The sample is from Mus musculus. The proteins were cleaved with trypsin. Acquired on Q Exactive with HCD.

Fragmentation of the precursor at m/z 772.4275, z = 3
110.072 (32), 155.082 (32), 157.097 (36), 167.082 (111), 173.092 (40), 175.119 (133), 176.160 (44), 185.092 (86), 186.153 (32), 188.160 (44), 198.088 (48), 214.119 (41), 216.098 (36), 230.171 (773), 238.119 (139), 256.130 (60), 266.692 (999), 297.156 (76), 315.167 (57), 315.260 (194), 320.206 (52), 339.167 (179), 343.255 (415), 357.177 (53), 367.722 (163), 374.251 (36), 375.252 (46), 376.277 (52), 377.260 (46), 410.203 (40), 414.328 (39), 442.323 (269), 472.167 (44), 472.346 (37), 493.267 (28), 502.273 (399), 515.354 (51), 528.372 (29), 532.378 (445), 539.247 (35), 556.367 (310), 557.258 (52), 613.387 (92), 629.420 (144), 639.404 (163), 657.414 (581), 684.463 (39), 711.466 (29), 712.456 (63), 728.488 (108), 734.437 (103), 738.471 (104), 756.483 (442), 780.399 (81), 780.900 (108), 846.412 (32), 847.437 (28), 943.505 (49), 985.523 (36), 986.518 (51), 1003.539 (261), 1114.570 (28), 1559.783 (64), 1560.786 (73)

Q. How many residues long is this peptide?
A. A total of 18 residues.

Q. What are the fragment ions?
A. 266.692 y2(2+) | 230.171 cleaved tag | 657.414 b4 | 532.378 y2 | 756.483 b5 | 343.255 b1 | 502.273 y7(2+) | 556.367 b3 | 442.323 b2 | 1003.539 y7 | 315.260 a1 | 367.722 y4(2+) | 639.404 b4-18 | 629.420 a4 | 238.119 PSA-18 internal | 175.119 y1 | 167.082 PS-18 internal | 780.900 y13(2+) M+1 | 728.488 a5 | 738.471 b5-18 | 734.437 y4 | 185.092 PS internal | 780.399 y13(2+) | 297.156 VNT-18 internal | 1560.786 y13 M+1 | 1559.783 y13 | 256.130 PSA internal | 315.167 VNT internal | 357.177 PSAT internal | 557.258 PSATAE internal | 986.518 y7-17 | 515.354 y2-17 | 198.088 NT-18 internal | 472.167 PGDSD internal | 214.119 VN internal | 173.092 AT internal | 414.328 a2 | 216.098 NT internal | 985.523 y7-18 | 157.097 PS-28 internal | 155.082 PG internal | 528.372 a3 | 493.267 y7-18(2+) | 1114.570 y8-18

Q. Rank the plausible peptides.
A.
- (tmt)-LVNTVPSATAEPGDSDK(tmt)R (confidence 99%)